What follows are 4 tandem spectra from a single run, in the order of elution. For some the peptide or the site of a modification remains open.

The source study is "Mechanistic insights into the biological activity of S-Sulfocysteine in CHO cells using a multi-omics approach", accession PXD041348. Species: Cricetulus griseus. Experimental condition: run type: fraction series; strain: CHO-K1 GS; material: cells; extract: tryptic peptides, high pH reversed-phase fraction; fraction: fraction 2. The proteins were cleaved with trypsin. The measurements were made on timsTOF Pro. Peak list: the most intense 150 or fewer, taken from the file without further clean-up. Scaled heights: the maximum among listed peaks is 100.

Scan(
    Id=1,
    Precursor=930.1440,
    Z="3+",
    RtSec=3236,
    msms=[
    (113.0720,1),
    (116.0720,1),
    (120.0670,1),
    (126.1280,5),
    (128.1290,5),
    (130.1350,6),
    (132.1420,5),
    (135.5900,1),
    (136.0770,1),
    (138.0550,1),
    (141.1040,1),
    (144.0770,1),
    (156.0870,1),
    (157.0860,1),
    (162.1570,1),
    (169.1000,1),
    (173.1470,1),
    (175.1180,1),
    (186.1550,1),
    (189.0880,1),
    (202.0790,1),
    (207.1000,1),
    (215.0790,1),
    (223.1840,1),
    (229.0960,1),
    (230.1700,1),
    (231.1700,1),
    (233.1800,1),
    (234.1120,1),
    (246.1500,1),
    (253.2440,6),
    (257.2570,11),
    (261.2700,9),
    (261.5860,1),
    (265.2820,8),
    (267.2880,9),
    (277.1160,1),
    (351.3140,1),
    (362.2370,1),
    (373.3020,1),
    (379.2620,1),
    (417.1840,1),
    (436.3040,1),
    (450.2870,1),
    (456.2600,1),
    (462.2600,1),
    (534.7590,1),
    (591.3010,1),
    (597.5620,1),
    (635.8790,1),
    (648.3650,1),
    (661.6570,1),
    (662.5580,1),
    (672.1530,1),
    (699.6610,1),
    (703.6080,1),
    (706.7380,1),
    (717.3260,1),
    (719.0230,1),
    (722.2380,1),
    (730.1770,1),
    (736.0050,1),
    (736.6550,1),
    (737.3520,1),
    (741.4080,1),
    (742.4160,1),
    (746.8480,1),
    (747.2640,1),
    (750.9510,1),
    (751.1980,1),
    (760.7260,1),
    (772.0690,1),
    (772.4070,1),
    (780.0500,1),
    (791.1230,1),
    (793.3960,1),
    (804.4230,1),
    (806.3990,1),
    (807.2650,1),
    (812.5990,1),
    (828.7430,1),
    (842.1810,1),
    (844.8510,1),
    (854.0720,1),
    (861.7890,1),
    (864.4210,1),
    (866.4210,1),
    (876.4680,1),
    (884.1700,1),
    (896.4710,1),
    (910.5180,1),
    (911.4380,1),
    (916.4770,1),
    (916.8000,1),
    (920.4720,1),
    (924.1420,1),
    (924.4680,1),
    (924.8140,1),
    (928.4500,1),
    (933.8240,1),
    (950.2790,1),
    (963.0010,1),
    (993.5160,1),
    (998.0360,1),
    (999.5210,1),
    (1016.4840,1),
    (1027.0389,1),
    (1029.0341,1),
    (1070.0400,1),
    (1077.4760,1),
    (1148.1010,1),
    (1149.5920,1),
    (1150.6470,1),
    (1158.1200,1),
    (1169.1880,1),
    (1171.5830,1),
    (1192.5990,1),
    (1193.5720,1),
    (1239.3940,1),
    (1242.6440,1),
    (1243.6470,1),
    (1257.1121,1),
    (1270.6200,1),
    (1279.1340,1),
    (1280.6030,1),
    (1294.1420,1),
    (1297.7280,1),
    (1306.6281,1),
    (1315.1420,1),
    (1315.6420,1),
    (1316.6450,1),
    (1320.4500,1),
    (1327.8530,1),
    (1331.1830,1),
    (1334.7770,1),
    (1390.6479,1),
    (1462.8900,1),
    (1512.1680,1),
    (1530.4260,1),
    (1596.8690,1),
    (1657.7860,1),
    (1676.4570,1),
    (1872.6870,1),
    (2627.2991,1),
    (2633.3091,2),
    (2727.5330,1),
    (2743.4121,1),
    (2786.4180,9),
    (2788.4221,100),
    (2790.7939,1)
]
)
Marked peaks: no ion series assigned
Proposed peptide: unknown

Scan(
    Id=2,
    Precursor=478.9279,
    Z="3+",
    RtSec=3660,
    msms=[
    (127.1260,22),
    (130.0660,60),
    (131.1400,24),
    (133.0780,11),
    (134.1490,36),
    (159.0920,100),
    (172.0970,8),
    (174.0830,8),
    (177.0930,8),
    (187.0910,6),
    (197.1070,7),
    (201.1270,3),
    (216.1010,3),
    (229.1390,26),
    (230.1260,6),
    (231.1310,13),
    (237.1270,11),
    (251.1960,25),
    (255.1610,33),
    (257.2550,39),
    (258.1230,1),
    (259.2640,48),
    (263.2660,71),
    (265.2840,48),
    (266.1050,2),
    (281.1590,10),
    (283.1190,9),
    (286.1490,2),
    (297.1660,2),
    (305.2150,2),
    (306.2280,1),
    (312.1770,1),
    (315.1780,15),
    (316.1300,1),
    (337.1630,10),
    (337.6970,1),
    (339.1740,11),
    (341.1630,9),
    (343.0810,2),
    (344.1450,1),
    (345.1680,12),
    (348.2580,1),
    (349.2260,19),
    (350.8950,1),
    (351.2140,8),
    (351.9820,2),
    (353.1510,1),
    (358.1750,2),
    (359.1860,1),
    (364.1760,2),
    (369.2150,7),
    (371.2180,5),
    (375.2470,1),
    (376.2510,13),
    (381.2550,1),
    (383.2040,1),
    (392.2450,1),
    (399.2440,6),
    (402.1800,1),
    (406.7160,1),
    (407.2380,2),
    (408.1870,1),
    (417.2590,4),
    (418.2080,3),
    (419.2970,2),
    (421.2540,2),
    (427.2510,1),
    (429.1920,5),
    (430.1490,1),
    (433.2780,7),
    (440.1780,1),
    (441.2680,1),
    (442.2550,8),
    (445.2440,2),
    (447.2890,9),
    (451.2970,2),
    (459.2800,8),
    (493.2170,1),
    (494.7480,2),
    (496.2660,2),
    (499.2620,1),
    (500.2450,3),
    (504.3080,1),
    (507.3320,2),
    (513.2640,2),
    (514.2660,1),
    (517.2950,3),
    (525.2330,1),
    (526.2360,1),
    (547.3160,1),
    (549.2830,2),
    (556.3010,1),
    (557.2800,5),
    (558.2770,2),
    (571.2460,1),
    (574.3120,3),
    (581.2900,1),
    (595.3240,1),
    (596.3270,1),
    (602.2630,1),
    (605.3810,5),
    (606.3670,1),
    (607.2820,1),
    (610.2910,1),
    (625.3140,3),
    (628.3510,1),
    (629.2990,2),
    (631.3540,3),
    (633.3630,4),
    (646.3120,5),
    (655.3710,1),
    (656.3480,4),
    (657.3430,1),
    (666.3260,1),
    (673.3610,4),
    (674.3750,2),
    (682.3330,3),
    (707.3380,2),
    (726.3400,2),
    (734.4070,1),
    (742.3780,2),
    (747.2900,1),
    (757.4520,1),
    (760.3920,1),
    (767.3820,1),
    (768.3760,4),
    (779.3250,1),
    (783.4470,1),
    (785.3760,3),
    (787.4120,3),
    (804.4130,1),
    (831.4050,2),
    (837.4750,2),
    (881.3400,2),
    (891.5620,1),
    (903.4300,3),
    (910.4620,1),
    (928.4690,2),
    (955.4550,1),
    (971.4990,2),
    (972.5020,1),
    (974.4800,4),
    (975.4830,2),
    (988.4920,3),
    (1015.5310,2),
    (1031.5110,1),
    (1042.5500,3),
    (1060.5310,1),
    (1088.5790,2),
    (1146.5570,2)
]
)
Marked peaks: 459.2800 y4, 574.3120 y5, 673.3610 y6, 988.4920 y8, 494.7480 y8²⁺, 376.2510 b1, 447.2890 b2, 633.3630 b3, 371.2180 y3-NH3, 441.2680 y4-H2O, 442.2550 y4-NH3, 556.3010 y5-H2O, 557.2800 y5-NH3, 655.3710 y6-H2O, 656.3480 y6-NH3, 785.3760 y7-NH3, 348.2580 a1, 419.2970 a2, 605.3810 a3, 344.1450 int. EVD, 159.0920 imm W, 305.2150 intact tag, 127.1260 reporter ion, 131.1400 reporter ion, 134.1490 reporter ion
Proposed peptide: [+304.2071]-AAWEVDAGRR (likely)

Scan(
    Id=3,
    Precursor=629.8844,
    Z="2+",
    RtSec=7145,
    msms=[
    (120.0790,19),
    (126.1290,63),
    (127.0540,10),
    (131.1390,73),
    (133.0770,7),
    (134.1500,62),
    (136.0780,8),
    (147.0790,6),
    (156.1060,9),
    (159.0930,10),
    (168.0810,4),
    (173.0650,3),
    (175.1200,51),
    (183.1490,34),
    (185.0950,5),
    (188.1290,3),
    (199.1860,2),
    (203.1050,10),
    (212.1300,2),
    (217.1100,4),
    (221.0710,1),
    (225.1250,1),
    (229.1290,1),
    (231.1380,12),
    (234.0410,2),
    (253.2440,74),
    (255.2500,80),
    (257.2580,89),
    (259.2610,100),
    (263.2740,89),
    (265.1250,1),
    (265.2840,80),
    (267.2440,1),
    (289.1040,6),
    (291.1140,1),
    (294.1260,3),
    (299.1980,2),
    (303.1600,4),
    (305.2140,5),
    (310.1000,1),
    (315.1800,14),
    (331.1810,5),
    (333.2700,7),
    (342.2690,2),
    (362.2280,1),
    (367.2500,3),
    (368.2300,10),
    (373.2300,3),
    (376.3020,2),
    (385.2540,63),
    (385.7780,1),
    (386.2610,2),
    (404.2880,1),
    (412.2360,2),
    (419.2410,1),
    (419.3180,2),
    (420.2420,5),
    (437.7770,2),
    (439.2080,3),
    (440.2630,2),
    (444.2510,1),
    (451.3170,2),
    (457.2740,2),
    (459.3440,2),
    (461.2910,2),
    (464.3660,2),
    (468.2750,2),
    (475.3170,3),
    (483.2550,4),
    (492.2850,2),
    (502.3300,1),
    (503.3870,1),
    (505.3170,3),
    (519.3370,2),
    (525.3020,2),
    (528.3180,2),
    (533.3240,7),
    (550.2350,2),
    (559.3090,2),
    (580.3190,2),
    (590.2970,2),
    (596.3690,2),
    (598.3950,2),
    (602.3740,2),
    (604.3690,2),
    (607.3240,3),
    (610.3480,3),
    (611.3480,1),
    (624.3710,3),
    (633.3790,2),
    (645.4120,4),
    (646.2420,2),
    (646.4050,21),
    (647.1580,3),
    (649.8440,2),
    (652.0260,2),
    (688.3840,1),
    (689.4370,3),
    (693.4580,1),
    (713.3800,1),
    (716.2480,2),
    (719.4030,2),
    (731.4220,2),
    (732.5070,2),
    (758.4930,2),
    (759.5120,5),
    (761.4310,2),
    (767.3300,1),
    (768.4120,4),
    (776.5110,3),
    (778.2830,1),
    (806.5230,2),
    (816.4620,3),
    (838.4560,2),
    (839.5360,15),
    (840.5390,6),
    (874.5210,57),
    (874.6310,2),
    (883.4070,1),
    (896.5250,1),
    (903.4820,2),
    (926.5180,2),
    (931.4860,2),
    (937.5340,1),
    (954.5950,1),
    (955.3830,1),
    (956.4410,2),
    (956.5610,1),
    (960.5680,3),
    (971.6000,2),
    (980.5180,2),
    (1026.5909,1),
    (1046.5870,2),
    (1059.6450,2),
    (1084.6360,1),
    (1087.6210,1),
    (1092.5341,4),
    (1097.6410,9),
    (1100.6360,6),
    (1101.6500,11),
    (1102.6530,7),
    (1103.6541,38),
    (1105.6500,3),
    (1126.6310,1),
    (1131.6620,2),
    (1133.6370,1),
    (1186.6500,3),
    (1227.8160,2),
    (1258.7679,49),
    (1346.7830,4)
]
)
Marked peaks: 175.1200 y1, 385.2540 y3, 839.5360 y7, 420.2420 b1, 533.3240 b2, 646.4050 b3, 874.5210 b5, 368.2300 y3-NH3, 483.2550 y4-NH3, 1258.7679 precursor, 305.2140 intact tag, 126.1290 reporter ion, 131.1390 reporter ion, 134.1500 reporter ion, 386.2610 y3 iso1, 840.5390 y7 iso1
Proposed peptide: [+304.2071]-DILIDPIR (long shot)

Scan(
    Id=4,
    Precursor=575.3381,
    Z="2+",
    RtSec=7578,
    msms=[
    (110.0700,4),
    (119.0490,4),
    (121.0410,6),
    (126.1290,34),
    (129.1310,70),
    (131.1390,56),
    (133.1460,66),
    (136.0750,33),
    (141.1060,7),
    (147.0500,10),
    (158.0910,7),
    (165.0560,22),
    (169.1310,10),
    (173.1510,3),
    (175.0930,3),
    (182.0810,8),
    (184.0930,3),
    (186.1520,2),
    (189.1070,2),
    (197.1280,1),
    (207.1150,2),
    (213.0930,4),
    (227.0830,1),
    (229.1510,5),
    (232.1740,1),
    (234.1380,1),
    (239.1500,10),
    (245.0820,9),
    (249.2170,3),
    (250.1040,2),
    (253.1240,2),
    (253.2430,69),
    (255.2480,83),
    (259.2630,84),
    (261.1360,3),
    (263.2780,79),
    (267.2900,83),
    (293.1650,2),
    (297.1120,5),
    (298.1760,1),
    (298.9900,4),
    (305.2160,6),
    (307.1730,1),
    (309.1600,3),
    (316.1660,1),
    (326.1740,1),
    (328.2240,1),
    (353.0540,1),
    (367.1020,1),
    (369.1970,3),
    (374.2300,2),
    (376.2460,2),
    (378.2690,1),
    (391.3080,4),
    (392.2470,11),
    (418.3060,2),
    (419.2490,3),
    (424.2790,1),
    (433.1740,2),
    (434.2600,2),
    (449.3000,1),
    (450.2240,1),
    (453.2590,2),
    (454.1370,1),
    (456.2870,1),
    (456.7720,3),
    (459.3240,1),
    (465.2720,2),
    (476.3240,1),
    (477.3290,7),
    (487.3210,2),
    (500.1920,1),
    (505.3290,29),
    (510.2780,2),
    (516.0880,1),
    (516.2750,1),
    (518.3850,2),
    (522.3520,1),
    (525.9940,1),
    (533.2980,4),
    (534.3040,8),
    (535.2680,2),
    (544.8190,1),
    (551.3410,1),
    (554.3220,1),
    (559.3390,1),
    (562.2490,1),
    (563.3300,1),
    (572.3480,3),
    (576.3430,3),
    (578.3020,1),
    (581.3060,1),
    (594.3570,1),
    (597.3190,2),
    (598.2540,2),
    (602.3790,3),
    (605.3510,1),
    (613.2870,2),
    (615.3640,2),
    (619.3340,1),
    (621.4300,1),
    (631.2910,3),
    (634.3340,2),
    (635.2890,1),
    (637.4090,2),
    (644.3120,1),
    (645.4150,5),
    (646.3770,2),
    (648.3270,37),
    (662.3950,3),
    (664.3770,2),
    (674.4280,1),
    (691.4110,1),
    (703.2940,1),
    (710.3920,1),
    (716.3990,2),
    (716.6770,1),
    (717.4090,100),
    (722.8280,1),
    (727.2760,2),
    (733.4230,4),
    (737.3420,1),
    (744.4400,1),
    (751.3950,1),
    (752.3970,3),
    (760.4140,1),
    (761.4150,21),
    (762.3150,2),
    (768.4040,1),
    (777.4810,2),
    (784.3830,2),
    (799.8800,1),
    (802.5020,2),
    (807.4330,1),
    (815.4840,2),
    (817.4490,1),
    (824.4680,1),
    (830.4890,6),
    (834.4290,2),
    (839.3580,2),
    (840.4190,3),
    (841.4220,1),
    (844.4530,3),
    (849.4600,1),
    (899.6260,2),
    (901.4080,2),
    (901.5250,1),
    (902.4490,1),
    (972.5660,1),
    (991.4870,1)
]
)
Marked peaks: no ion series assigned
Proposed peptide: no confident match